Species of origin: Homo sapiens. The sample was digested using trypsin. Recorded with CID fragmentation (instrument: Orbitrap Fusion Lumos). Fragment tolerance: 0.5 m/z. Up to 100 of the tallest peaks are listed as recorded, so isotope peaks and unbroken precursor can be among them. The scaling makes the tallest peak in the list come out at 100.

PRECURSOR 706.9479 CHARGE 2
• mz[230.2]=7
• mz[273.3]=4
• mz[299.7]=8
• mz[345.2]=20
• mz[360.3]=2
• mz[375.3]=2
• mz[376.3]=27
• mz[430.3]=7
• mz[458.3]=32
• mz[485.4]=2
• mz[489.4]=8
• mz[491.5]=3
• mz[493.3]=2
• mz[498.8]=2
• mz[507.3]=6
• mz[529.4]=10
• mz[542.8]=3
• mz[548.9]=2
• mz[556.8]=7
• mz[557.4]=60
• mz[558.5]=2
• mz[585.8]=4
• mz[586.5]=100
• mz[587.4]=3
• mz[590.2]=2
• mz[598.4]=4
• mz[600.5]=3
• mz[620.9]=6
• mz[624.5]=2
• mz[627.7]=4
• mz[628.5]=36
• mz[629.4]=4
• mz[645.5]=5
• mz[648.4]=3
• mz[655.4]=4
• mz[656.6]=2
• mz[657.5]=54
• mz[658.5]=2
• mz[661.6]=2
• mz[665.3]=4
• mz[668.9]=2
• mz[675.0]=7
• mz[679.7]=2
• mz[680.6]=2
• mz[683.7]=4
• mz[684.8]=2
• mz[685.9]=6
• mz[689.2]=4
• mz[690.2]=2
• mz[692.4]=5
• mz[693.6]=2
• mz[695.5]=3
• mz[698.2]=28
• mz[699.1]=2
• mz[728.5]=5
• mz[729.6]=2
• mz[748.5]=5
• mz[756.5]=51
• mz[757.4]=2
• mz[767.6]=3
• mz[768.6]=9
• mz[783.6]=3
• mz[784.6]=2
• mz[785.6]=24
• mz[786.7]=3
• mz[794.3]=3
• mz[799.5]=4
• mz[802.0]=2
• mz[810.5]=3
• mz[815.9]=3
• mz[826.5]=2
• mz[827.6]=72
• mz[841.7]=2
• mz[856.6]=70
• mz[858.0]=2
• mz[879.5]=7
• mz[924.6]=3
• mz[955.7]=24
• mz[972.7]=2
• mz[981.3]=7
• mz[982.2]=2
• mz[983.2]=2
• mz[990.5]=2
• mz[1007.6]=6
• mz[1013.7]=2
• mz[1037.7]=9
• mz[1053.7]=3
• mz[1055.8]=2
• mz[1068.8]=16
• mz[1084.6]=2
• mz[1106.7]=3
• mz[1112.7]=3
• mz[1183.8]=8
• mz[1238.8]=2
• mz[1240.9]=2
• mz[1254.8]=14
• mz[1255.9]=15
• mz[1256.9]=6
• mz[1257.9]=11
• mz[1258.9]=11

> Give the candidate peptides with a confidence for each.
[TMT6plex]-DLVAQAPLK[TMT6plex]
Posterior probability: 99%

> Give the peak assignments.
586.5 is y3, 827.6 is b6, 856.6 is y6, 557.4 is b3, 657.5 is y4, 756.5 is b5, 628.5 is b4, 458.3 is b2, 698.2 is precursor-H2O(2+), 376.3 is y1, 785.6 is y5, 955.7 is y7, 345.2 is b1, 1068.8 is y8, 529.4 is a3, 768.6 is y5-NH3, 1037.7 is b8, 489.4 is y2, 430.3 is a2, 799.5 is a6, 629.4 is b4 iso1, 767.6 is y5-H2O, 924.6 is b7, 600.5 is a4, 810.5 is b6-NH3, 786.7 is y5 iso1, 587.4 is y3 iso1, 757.4 is b5 iso1, 658.5 is y4 iso1, 558.5 is b3 iso1

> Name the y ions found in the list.
y1, y2, y3, y4, y5, y6, y7 and y8.

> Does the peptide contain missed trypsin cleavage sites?
None.